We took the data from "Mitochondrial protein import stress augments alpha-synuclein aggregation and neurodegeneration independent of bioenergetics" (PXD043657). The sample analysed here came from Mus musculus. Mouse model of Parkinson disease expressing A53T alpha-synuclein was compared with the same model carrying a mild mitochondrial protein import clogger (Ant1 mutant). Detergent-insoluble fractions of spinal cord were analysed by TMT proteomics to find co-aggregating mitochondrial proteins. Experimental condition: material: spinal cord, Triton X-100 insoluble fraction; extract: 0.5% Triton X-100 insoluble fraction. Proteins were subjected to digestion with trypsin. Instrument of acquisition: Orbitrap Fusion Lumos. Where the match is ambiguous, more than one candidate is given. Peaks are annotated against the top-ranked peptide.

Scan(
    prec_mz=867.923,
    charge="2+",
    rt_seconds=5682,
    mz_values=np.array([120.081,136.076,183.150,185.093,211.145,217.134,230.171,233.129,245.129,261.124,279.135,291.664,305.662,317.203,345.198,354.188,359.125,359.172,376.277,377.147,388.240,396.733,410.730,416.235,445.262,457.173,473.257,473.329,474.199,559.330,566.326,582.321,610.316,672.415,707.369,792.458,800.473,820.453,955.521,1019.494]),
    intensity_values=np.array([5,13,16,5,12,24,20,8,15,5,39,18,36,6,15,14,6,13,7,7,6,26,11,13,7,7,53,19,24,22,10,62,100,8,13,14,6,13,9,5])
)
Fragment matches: 279.135 is y2 +PY, 345.198 is b1 +(tmt)-D, 416.235 is b2 +A, 473.257 is b3 +G, 610.316 is b4 +H, 707.369 is b5 +P, 820.453 is b6 +L, 410.730 is b6^2+, 261.124 is y2-H2O, 317.203 is a1, 388.240 is a2, 445.262 is a3, 582.321 is a4, 792.458 is a6, 183.150 is int. PL-CO, 211.145 is int. PL, 217.134 is int. PF-CO, 245.129 is int. PF, 359.172 is int. PFN, 377.147 is int. FND, 474.199 is int. PFND, 120.081 is imm. F, 136.076 is imm. Y, 230.171 is tag ion
Top candidate: (tmt)-DAGHPLYPFNDPY, 99%
Monoisotopic mass: 1733.8252 Da; Share of listed intensity explained: 71%; Bond coverage: 7 of 12; Order not fixed by the main ion series: Y7-D11, P12-Y13